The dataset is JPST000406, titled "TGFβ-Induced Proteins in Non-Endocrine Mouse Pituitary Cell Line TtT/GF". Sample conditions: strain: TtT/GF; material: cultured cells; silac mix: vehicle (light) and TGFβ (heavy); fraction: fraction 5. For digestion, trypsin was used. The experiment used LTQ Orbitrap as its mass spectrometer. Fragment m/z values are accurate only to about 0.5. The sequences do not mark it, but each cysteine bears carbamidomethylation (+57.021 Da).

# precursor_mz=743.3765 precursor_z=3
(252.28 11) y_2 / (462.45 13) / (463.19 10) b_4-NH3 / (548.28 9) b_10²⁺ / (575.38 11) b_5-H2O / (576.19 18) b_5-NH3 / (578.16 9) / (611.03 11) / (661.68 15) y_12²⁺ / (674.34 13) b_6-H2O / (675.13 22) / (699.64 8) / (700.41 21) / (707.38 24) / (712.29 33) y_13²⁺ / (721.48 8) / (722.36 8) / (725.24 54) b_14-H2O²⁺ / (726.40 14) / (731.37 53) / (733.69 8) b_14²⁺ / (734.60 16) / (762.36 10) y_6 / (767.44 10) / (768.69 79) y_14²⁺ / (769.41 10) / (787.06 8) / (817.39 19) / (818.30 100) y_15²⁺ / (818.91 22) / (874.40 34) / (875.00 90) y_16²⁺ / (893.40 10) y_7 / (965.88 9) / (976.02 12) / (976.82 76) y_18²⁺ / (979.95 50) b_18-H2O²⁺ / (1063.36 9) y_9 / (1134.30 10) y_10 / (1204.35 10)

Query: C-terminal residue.
R, that is, arginine.

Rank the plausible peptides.
QFGFIVLTTSAGIMDHEEAR(+6)
Assignment confidence: secure, 99%
Lower-ranked matches: -

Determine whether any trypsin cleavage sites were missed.
It has none.